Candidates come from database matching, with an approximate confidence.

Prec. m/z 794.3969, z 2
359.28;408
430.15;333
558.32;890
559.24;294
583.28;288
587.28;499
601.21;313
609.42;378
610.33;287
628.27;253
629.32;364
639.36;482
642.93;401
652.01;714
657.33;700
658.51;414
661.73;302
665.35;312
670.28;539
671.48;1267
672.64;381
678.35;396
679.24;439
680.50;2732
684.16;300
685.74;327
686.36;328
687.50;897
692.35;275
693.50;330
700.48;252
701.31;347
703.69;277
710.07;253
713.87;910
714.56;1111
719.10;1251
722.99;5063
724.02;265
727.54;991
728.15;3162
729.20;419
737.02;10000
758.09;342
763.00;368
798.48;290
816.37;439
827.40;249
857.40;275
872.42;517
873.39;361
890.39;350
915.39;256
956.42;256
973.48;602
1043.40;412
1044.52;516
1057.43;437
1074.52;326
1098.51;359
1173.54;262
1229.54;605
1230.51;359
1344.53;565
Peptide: DKDAKVGSATAEEGIP 99%
Precursor mass error: +0.3 ppm
Matched intensity: 53%
Backbone bonds with an ion: 10 of 15
Protein: Phosphoglycerate kinase (pgk1, O60101)
Position in protein: 290-305
Protein's organism: Schizosaccharomyces pombe
Marked peaks: 359.28 -> b3, 430.15 -> b4, 558.32 -> b5, 559.24 -> b5 isotope, 629.32 -> a6, 639.36 -> b6-H2O, 657.33 -> b6, 671.48 -> b14-H2O++, 680.50 -> b14++, 686.36 -> a7, 714.56 -> b7, 728.15 -> y15-H2O++ or b15-H2O++, 737.02 -> y15++ or b15++, 872.42 -> b9, 873.39 -> b9 isotope, 956.42 -> b10-NH3, 973.48 -> b10, 1044.52 -> b11, 1173.54 -> b12, 1229.54 -> y13, 1230.51 -> y13 isotope

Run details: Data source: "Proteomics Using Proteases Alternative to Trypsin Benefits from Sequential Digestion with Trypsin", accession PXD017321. Species: Schizosaccharomyces pombe OY26. Conditions of this sample: strain: oy26; material: whole cell lysate; extract: in-gel digest with AspN. Peptides were generated by digestion with Asp-N. Fragmentation: CID; instrument: LTQ Orbitrap Elite. Fragments were measured at unit resolution, so match them within 0.5 m/z.